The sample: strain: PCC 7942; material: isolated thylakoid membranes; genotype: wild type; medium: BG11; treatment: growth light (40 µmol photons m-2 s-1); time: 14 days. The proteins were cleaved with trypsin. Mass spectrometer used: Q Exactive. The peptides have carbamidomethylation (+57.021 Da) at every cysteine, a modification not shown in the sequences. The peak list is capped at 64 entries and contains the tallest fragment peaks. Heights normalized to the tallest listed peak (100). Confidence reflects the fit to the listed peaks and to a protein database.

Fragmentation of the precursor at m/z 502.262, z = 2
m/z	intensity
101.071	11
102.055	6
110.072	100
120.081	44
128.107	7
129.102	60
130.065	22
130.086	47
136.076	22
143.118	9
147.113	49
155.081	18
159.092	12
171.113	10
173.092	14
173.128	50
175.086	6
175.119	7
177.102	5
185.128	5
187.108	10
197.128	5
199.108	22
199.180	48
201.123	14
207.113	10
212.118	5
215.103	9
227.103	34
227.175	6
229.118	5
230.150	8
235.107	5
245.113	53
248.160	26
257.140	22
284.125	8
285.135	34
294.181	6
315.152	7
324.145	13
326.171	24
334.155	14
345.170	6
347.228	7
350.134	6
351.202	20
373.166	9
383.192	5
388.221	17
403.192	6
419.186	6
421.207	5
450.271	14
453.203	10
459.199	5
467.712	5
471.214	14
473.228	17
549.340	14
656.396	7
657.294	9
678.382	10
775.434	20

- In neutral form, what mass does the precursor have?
  Result 1002.509 Da; calc: (m/z − 1.00728) × 2.

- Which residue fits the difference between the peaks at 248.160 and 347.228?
  The interval measures 99.068 and matches valine (V), residue mass 99.068.

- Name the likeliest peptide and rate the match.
  HFWWVTK (98%)

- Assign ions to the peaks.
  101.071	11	?
102.055	6	?
110.072	100	immonium H
120.081	44	immonium F
128.107	7	?
129.102	60	y1-H2O
130.065	22	?
130.086	47	y1-NH3
136.076	22	?
143.118	9	?
147.113	49	y1
155.081	18	?
159.092	12	immonium W
171.113	10	?
173.092	14	?
173.128	50	?
175.086	6	?
175.119	7	?
177.102	5	?
185.128	5	?
187.108	10	?
197.128	5	?
199.108	22	?
199.180	48	?
201.123	14	?
207.113	10	?
212.118	5	?
215.103	9	?
227.103	34	?
227.175	6	?
229.118	5	?
230.150	8	y2-H2O
235.107	5	?
245.113	53	?
248.160	26	y2
257.140	22	a2
284.125	8	?
285.135	34	b2
294.181	6	?
315.152	7	?
324.145	13	?
326.171	24	?
334.155	14	?
345.170	6	?
347.228	7	y3
350.134	6	?
351.202	20	?
373.166	9	?
383.192	5	?
388.221	17	?
403.192	6	?
419.186	6	?
421.207	5	?
450.271	14	?
453.203	10	b3-H2O
459.199	5	?
467.712	5	?
471.214	14	b3
473.228	17	?
549.340	14	?
656.396	7	?
657.294	9	b4
678.382	10	?
775.434	20	?